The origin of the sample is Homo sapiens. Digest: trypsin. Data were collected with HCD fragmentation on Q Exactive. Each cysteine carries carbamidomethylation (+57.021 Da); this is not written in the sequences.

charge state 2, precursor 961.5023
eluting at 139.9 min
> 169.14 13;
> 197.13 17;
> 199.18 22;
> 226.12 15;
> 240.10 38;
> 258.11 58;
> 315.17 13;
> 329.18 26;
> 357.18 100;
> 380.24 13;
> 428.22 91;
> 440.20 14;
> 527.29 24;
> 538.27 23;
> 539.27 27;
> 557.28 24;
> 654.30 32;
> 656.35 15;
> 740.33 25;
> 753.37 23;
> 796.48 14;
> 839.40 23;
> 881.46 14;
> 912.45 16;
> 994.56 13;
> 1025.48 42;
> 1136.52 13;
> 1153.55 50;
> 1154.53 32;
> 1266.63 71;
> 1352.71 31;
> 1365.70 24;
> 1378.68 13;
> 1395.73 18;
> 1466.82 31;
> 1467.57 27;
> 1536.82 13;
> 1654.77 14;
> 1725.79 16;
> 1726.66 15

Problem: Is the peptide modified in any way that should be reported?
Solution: No, none.

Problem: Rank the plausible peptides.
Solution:
  VPAGMTVIQWVSDFSER, 0.90

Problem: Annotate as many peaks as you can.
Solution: 169.14 is a2, 197.13 is b2, 226.12 is internal-PAG, 538.27 is y4, 539.27 is b6-H2O, 557.28 is b6, 656.35 is b7, 740.33 is y6, 839.40 is y7, 1025.48 is y8, 1136.52 is y9-NH3, 1153.55 is y9, 1266.63 is y10, 1365.70 is y11

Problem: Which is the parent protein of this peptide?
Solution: Cytoplasmic dynein 1 heavy chain 1 (DYNC1H1, Q14204), residues 4469 to 4485.

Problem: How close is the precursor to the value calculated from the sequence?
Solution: That is an error of +25.8 ppm, since the calculated m/z is 961.4775.